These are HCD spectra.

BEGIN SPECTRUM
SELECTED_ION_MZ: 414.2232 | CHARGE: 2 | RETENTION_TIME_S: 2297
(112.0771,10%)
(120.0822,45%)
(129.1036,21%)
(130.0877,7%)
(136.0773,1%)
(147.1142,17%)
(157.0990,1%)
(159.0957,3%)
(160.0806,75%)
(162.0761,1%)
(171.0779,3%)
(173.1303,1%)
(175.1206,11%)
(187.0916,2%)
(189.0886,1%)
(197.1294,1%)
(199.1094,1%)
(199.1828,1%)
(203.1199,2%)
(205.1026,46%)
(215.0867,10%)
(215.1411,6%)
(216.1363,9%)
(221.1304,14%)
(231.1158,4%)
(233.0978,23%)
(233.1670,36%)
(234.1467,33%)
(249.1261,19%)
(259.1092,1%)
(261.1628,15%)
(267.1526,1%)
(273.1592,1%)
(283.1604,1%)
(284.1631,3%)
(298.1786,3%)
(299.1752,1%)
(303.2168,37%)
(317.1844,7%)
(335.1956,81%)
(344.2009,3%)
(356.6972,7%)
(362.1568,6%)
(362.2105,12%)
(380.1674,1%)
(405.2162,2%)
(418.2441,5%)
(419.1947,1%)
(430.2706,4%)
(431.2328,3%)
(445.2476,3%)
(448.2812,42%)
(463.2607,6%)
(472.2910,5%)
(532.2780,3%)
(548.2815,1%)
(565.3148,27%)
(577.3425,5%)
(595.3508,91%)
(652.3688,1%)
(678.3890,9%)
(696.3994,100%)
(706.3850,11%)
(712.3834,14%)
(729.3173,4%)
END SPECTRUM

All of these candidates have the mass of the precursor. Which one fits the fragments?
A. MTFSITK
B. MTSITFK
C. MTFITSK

Candidate C. How many b and y ions match? 7 for A, 5 for B and 9 for C.

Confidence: confident
Peak identities: 696.3994 y6, 595.3508 y5, 335.1956 y3, 205.1026 a2, 120.0822 Imm-F, 448.2812 y4, 233.1670 internal-FI-28, 234.1467 y2, 233.0978 b2, 129.1036 y1-18, 249.1261 internal-TF, 147.1142 y1, 261.1628 internal-FI, 221.1304 internal-TF-28, 362.2105 internal-TFI, 215.0867 b2-18, 678.3890 y6-18, 216.1363 y2-18, 130.0877 y1-17, 317.1844 y3-18, 215.1411 internal-IT, 362.1568 b3-18, 463.2607 internal-TFIT, 577.3425 y5-18, 231.1158 internal-TF-18, 430.2706 y4-18, 344.2009 internal-TFI-18, 298.1786 y5(2+), 171.0779 internal-TS-18, 405.2162 precursor-18(2+), 380.1674 b3, 189.0886 internal-TS, 197.1294 internal-IT-18